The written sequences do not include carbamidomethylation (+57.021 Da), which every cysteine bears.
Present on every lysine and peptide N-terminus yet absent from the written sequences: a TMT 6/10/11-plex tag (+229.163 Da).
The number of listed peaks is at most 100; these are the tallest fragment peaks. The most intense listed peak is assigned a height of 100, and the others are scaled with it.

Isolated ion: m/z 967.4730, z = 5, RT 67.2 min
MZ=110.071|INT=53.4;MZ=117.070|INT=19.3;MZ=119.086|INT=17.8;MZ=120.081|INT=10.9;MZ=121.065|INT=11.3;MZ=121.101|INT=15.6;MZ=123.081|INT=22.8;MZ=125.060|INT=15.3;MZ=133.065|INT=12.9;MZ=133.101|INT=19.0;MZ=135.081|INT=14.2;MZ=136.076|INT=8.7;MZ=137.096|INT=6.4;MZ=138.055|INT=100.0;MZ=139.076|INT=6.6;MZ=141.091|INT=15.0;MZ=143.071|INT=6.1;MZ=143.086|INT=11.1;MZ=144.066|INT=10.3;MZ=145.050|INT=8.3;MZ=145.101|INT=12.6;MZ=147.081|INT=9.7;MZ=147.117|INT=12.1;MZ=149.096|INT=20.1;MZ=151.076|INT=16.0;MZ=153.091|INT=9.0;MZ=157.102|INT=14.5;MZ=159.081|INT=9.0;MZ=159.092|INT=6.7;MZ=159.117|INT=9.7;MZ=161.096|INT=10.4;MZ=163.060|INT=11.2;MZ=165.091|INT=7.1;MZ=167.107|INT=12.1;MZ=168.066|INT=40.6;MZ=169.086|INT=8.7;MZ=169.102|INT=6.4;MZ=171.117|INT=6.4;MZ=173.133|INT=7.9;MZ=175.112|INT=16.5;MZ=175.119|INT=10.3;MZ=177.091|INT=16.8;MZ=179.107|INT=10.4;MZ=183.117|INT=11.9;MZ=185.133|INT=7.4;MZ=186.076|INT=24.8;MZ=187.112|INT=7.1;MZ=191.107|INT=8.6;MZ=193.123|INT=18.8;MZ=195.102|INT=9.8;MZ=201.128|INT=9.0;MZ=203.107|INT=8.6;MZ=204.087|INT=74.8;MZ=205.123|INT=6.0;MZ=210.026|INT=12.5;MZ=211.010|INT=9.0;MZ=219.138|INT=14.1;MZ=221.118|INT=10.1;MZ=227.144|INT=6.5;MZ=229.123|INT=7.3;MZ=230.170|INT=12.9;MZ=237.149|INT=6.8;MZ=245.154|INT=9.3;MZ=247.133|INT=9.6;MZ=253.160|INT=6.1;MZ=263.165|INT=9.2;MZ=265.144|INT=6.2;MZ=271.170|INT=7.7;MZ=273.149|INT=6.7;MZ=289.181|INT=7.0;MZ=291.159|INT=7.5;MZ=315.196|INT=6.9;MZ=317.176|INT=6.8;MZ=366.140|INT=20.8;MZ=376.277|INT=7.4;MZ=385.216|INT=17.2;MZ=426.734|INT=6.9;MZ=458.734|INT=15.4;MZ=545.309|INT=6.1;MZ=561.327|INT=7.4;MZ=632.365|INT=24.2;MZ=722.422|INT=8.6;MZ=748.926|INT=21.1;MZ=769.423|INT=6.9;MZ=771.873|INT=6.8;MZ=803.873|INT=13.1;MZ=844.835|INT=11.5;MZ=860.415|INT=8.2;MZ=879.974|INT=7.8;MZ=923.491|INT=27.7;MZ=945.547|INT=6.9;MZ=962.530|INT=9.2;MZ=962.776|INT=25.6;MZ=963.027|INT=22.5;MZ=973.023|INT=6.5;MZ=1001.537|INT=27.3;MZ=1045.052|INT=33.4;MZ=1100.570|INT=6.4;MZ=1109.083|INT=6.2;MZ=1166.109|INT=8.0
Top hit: MTVAHM(ox)WFDNQIHEADTTENQSGVSFDKTSATWFALSR (prob. 90%)
Molecular formula: C207[13C]8H320N54[15N]2O67S2; Theoretical neutral mass: 4832.3005 Da; Precursor mass error: +5.8 ppm; Share of listed intensity explained: 24%; Cleavages seen: 15 of 37; Protein: Sodium/potassium-transporting ATPase subunit alpha-1 (Atp1a1, Q8VDN2); Protein's organism: Mus musculus
Identified fragments: 110.071 (imm(H)); 1045.052 (y17++); 923.491 (y14++); 1001.537 (y16++); 632.365 (b4); 748.926 (y11++); 385.216 (b5++); 458.734 (b6++); 803.873 (b11++); 230.170 (cleaved tag); 120.081 (imm(F)); 175.119 (y1); 860.415 (b12++); 1166.109 (y19++); 879.974 (y13++); 561.327 (b3); 769.423 (b5); 159.092 (imm(W)); 973.023 (y15++); 1100.570 (y18-NH3++); 1109.083 (y18++)

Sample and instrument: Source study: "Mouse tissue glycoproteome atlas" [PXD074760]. Sample organism: Mus musculus. Sample details: strain: C57BL/6N; material: small intestine; extract: glycopeptide enriched (ZIC-HILIC); sex: 5 male and 5 female mice plus pooled reference in one TMT set. enzyme=trypsin. Instrument used: Orbitrap Exploris 240. Fragmentation used: HCD.